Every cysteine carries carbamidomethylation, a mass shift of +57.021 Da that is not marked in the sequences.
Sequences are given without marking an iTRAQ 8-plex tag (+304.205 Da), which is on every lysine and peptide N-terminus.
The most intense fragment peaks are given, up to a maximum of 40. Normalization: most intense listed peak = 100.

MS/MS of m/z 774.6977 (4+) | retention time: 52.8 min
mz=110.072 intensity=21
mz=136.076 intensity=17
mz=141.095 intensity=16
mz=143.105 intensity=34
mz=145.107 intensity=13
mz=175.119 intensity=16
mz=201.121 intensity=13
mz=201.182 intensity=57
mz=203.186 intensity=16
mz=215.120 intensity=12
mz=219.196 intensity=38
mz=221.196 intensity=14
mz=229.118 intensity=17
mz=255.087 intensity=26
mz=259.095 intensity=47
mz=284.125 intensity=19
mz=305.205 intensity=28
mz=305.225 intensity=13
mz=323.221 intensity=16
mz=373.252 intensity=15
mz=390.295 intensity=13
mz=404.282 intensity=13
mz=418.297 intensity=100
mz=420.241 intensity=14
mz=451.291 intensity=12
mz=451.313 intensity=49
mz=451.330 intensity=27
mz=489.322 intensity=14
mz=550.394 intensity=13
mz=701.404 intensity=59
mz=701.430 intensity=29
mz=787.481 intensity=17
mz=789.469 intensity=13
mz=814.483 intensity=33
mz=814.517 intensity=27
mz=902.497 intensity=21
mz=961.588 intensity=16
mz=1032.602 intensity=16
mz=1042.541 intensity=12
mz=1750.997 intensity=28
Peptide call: IPADIFAALEPIKDNEEAVK (probable, 90%)
Formula: C120[13C]21H231N32[15N]3O41; Calculated monoisotopic mass: 3094.7682 Da; Intensity explained: 32%; Taxon: Arachis hypogaea
Peak labels:
451.313 → y1
550.394 → y2
1750.997 → y10
418.297 → b1
701.404 → b4
814.483 → b5
1032.602 → b7
390.295 → a1

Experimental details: Sample: Arachis hypogaea. Sample details: run type: fraction series; material: shell; extract: high-pH reversed-phase peptide fraction; itraq channels: mixed treatment conditions. Digested with trypsin. MS/MS acquired on TripleTOF 5600.